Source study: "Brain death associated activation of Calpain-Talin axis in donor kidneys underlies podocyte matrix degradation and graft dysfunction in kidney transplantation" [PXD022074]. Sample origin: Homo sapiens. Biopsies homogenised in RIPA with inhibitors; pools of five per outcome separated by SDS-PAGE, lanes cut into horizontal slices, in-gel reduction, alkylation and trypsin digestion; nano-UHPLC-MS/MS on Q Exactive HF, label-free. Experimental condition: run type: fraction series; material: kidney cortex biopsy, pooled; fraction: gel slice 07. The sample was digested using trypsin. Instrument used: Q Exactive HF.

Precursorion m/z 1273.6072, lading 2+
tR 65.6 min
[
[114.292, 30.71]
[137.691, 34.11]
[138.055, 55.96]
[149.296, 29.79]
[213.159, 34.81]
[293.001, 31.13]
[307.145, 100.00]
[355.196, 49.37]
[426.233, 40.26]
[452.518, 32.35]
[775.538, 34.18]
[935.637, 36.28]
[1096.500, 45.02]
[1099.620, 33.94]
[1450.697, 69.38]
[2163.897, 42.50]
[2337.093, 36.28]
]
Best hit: [Acetyl]-VVNAPIFHVNSDDPEAVMYVC[Carbamidomethyl]K
Reliability: tentative
Other candidates: nothing close
Measured neutral mass: 2545.200 Da
Peak assignments: y2 +C[Carbamidomethyl]K at 307.145 | y9 at 1096.500 | b3 +[Acetyl]-VVN at 355.196 | b4 +A at 426.233 | b13 at 1450.697 | a2 at 213.159